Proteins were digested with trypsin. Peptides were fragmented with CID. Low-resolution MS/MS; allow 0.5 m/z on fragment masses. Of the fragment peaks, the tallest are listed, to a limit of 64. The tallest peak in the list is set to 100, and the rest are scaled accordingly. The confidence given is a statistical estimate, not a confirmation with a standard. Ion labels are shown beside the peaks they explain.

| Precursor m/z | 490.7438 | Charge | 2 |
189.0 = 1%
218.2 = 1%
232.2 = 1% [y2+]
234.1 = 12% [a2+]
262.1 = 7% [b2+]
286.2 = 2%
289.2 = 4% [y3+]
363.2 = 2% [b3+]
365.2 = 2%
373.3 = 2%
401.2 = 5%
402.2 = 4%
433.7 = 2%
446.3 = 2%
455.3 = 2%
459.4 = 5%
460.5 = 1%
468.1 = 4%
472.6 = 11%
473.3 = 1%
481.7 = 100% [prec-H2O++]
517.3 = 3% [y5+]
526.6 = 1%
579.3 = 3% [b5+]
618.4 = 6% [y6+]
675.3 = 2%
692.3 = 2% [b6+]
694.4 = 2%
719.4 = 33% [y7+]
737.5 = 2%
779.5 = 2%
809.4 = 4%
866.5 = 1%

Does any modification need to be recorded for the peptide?
Yes, modified as follows: carbamidomethylation on the N-terminus.

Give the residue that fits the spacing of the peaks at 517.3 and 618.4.
The gap is 101.1, which matches threonine (T), residue mass 101.0.

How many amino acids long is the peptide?
9 residues long.

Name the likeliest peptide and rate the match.
- (cam)-GFTTDIGGR - 0.85

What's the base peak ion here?
m/z 481.7: prec-H2O++, the whole peptide after loss of water.

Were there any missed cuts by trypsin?
The peptide contains none.

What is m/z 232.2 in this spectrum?
The ion y2+ gives the peak at m/z 232.2; it corresponds to the last 2 residues (GR), charge 1+.